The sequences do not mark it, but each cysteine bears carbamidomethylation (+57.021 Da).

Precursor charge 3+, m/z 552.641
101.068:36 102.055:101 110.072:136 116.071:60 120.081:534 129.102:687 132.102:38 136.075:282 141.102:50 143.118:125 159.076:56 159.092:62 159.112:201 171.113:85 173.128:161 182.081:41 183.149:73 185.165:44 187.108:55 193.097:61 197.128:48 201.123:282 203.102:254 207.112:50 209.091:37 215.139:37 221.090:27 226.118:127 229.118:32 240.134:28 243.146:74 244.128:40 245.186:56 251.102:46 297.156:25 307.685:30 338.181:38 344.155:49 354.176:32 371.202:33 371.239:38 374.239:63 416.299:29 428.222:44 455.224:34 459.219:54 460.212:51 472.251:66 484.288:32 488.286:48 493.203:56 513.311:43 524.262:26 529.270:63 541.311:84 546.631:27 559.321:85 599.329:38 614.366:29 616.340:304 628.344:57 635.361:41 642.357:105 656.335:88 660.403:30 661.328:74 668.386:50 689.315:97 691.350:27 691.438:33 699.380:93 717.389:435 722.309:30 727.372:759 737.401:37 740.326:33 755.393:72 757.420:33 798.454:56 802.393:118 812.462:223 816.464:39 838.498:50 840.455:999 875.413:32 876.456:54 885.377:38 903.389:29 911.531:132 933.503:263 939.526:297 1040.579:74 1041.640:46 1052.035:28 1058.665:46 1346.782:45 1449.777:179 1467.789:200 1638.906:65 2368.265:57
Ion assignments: {"840.455": "b8", "727.372": "b7", "717.389": "y8", "616.340": "y7", "939.526": "b9", "812.462": "a8", "1467.789": "b15", "1449.777": "b15-H2O", "911.531": "y10-H2O", "102.055": "a1", "699.380": "y8-H2O", "656.335": "b6", "171.113": "y2-H2O", "559.321": "y6", "1040.579": "b10", "374.239": "y4", "628.344": "a6", "798.454": "y9-H2O", "460.212": "b4", "668.386": "y14-NH3²⁺", "344.155": "int TGAN", "488.286": "y5", "428.222": "int SSRP", "816.464": "y9", "371.202": "int GANK", "546.631": "prec-H2O³⁺"}
Sequence: (+42.01)-SSSRPVALVTGANKGIG
ID confidence: near certain, 99%
Competing matches: none
Modified residues: acetylation on the N-terminus
Calculated monoisotopic mass: 1654.9002 Da
Bonds covered: 10 of 16
Species: Mus musculus
Observed mass: 1654.901 Da

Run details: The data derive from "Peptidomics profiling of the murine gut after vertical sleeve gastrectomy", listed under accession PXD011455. Origin (species): Mus musculus. Recorded for this sample: extract: 80% acetonitrile supernatant, HLB solid phase extraction, reduced and alkylated peptides. The peptides went into the measurement without being digested by a protease. The instrument was Q Exactive.